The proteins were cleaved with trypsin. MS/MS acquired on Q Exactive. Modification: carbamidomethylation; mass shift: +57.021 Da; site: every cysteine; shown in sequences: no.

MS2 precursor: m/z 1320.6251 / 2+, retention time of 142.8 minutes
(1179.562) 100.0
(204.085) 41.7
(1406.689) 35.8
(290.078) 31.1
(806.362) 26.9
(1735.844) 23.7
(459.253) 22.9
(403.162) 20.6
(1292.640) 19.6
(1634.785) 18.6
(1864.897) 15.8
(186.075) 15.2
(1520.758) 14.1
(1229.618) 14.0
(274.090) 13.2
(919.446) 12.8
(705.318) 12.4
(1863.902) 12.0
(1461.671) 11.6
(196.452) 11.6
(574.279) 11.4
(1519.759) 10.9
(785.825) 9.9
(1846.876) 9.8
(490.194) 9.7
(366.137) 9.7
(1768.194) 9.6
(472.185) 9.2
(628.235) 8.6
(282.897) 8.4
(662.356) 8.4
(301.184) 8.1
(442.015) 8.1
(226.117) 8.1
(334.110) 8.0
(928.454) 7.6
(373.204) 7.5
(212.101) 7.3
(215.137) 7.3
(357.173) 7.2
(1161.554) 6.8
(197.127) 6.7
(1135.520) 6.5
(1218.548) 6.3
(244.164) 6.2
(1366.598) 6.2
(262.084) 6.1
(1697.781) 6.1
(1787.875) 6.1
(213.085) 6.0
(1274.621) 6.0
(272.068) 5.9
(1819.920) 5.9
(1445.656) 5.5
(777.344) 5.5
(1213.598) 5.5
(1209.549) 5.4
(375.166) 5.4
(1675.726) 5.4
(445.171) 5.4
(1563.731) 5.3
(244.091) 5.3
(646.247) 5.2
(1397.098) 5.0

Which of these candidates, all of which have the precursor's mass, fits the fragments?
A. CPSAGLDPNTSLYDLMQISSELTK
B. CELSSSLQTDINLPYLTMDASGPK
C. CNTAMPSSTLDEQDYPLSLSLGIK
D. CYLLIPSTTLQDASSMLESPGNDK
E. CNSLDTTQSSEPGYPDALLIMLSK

B: CELSSSLQTDINLPYLTMDASGPK. How many b and y ions match? 0 for A, 19 for B, 0 for C, 0 for D and 0 for E.

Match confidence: high, 99%
Labelled peaks: 244.164 y2, 301.184 y3, 459.253 y5, 574.279 y6, 705.318 y7, 806.362 y8, 919.446 y9, 1179.562 y11, 1292.640 y12, 1406.689 y13, 1519.759 y14, 1634.785 y15, 1735.844 y16, 1863.902 y17, 290.078 b2, 403.162 b3, 490.194 b4, 777.344 b7, 1461.671 b13, 1161.554 y11-H2O, 1846.876 y17-NH3, 272.068 b2-H2O, 472.185 b4-H2O, 646.247 b6-H2O, 262.084 a2, 375.166 a3, 197.127 int(LT-H2O), 215.137 int(LT), 1520.758 y14 isotope, 1864.897 y17 isotope